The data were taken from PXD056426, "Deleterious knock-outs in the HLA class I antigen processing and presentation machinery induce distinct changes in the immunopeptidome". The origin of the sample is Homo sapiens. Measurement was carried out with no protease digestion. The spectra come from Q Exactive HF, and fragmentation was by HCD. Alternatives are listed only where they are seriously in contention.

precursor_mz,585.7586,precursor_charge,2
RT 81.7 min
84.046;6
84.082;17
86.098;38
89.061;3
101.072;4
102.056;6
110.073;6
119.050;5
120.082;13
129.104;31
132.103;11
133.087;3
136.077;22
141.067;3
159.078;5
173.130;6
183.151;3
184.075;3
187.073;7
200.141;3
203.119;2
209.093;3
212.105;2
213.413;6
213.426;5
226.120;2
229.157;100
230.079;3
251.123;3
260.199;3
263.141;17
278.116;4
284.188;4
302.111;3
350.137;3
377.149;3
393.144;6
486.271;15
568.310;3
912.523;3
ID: GEYNDFSEPL, fairly high, 90%
Calculated monoisotopic mass: 1169.4877 Da | Precursor error: +12.8 ppm | Intensity explained: 59% | Bonds covered: 4 of 9 | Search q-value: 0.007 | Order taken from the database: G1-E2, N4-E8
Peak assignments: 132.10: y1 | 229.16: y2 | 187.07: b2 | 350.14: b3 | 159.08: a2 | 230.08: internal-ND | 278.12: internal-YN | 377.15: internal-NDF | 393.14: internal-YND | 84.05: imm. E-H2O | 86.10: imm. L/I | 102.06: imm. E | 120.08: imm. F | 136.08: imm. Y